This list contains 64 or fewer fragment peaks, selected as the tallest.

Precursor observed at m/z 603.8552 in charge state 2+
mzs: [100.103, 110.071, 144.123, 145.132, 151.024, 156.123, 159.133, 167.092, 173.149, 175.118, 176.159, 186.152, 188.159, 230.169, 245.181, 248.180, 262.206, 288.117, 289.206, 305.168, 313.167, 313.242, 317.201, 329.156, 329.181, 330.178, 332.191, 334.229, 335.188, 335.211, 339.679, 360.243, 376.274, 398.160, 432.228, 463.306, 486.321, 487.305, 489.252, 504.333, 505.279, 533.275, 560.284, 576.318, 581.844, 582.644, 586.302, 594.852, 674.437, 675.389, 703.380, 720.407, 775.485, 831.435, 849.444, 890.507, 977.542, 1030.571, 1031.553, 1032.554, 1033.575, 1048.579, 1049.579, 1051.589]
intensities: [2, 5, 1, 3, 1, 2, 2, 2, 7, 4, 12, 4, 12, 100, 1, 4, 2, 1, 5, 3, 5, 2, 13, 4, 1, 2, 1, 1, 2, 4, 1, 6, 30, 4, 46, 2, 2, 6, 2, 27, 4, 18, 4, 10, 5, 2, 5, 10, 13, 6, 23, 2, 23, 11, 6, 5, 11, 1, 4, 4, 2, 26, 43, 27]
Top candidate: [TMT6plex]-SDTAVQK[TMT6plex]
Confidence: 98%
Also possible: none
Molecular formula: C46[13C]8H93N11[15N]2O17
Explained intensity: 58%
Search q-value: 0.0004
From protein: GRB2-associated-binding protein 2 (Gab2, Q9Z1S8)
Residues: 220-226
Organism: Mus musculus
Explained peaks: y1 376.274; y2 504.333; y4 674.437; y5 775.485; y6 890.507; b1 317.201; b2 432.228; b3 533.275; b5 703.380; b6 831.435; y2-H2O 486.321; y2-NH3 487.305; b4-H2O 586.302; a1 289.206; a3 505.279; a5 675.389; precursor-H2O^2+ 594.852; int DTA 288.117; cleaved tag 230.169

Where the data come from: The sample was sourced from Mus musculus. The sample: material: CD4+ T cell blasts; extract: streptavidin affinity purification; mixed: p110δ-AviTag vs control pull-down, unstimulated vs TCR-stimulated. The enzyme used for digestion was trypsin. How were the spectra acquired? On Q Exactive Plus, using HCD.